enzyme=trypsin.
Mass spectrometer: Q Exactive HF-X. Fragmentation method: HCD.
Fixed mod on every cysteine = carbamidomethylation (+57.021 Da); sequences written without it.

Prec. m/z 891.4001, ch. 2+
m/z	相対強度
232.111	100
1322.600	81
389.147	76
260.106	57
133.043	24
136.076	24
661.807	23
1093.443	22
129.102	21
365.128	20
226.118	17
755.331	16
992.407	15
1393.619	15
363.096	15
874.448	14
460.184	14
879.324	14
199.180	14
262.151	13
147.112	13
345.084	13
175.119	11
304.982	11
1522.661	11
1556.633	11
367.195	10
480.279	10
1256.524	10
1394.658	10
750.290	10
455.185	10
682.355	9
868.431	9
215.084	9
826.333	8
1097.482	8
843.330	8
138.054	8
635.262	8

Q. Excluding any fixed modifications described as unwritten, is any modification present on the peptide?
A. No, nothing to report.

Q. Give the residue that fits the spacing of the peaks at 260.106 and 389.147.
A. The residue mass of glutamate (E) is 129.043, which matches the gap of 129.041.

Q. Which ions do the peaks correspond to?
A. y1 at 147.112, y3 at 367.195, y4 at 480.279, y6 at 755.331, y7 at 868.431, y9 at 1097.482, y11 at 1322.600, y11^2 at 661.807, y12 at 1393.619, y13 at 1522.661, b2 at 260.106, b3 at 389.147, b4 at 460.184, y1-H2O at 129.102, a1 at 133.043, a2 at 232.111, int PQ at 226.118, int PQND at 455.185, imm. Y at 136.076

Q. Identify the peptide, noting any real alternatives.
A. CVEAPQNDICDLGYK - 99%

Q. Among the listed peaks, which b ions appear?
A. b2, b3 and b4.

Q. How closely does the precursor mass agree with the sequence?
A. Compared with the calculated m/z (891.3953), the error amounts to +5.4 ppm.